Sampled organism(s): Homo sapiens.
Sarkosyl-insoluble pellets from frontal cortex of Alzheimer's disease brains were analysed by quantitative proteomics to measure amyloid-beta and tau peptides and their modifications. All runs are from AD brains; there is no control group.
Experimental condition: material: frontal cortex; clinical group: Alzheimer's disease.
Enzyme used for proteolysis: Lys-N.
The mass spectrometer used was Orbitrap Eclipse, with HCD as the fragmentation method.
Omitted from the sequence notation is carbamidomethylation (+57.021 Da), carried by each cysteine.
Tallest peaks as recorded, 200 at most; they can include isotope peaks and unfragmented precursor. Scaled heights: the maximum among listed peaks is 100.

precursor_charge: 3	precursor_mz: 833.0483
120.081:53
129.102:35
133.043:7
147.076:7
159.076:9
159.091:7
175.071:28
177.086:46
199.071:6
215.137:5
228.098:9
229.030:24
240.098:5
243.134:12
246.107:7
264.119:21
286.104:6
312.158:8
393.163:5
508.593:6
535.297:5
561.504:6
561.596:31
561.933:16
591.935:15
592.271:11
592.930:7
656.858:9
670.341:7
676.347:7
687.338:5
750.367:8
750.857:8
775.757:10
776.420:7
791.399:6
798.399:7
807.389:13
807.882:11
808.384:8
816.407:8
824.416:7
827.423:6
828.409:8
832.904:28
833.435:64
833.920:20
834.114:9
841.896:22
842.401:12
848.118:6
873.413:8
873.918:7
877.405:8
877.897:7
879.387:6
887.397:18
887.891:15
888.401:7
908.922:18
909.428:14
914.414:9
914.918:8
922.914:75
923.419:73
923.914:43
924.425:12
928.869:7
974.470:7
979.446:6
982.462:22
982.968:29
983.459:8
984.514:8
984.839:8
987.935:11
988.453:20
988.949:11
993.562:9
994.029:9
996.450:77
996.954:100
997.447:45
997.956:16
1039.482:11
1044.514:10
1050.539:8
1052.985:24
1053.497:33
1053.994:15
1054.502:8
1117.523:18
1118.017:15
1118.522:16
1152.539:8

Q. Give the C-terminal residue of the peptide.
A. A, that is, alanine.

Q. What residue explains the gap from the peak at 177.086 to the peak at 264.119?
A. Difference 87.033, in line with serine (S) (residue mass 87.032).

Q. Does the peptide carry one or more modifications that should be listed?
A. Modifications to report: none.

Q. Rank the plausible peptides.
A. KEQGQNLARQWCNCAFLESSA, probability 0.99

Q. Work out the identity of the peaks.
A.
  996.954 b16^2+i
  996.450 b16^2
  922.914 b15^2
  923.419 b15^2+i
  120.081 imm F
  177.086 y2
  997.447 b16^2+2i
  923.914 b15^2+2i
  175.071 internal SS
  1052.985 b17^2
  264.119 y3
  1117.523 b18^2
  887.397 b14^2
  1118.522 b18^2+2i
  997.956 b16^2+3i
  887.891 b14^2+i
  1118.017 b18^2+i
  807.389 b13^2
  243.134 internal LE
  987.935 b16-NH3^2
  914.414 b15-NH3^2
  159.076 y2-H2O
  914.918 b15-NH3^2+i
  750.367 b12^2
  1152.539 b19-NH3^2
  670.341 b11^2
  133.043 imm C(cam)
  147.076 internal SS-CO
  888.401 b14^2+2i
  246.107 y3-H2O
  159.091 imm W
  798.399 b7
  393.163 y4
  215.137 internal LE-CO

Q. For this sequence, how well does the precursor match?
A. Theoretical m/z 833.0498; mass error -1.7 ppm.

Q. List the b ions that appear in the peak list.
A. b7, b11, b12, b13, b14, b15, b16, b17 and b18.

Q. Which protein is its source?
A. Ras-related protein Rap-1A (RAP1A, P62834), residues 128 to 148.